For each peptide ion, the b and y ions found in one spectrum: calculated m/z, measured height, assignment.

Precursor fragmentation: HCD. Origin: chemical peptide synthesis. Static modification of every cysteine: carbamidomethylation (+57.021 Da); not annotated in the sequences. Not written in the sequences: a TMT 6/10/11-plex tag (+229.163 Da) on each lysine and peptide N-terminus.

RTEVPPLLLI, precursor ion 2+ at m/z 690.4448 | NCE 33
  132.102	1 y1
  245.186	16 y2
  406.745	12 b5(2+)
  455.271	12 b6(2+)
  511.813	48 b7(2+)
  568.355	100 b8(2+)
  616.362	5 b3
  624.898	41 b9(2+)
  665.460	8 y6
  715.430	8 b4
  994.618	2 y9
  1022.620	8 b7
  1135.704	10 b8

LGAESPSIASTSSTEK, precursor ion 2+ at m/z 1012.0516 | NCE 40
  343.254	47 b1
  376.276	65 y1
  400.276	49 b2
  471.313	46 b3
  505.318	25 y2
  600.355	100 b4
  606.366	19 y3
  687.387	60 b5
  693.398	29 y4
  780.430	29 y5
  784.440	4 b6
  871.472	37 b7
  881.478	25 y6
  968.510	37 y7
  984.556	27 b8
  1039.547	42 y8
  1055.593	21 b9
  1142.625	8 b10
  1152.631	9 y9
  1239.663	7 y10
  1336.716	34 y11
  1423.748	17 y12
  1680.849	11 y15

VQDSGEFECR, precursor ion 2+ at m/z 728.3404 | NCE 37
  175.119	44 y1
  329.239	58 b1
  335.150	100 y2
  457.297	25 b2
  464.192	7 y3
  572.324	81 b3
  611.261	33 y4
  659.356	15 b4
  716.378	22 b5
  740.303	3 y5
  797.325	11 y6
  845.420	78 b6
  884.357	99 y7
  992.489	27 b7
  999.384	16 y8
  1121.531	30 b8
  1127.442	30 y9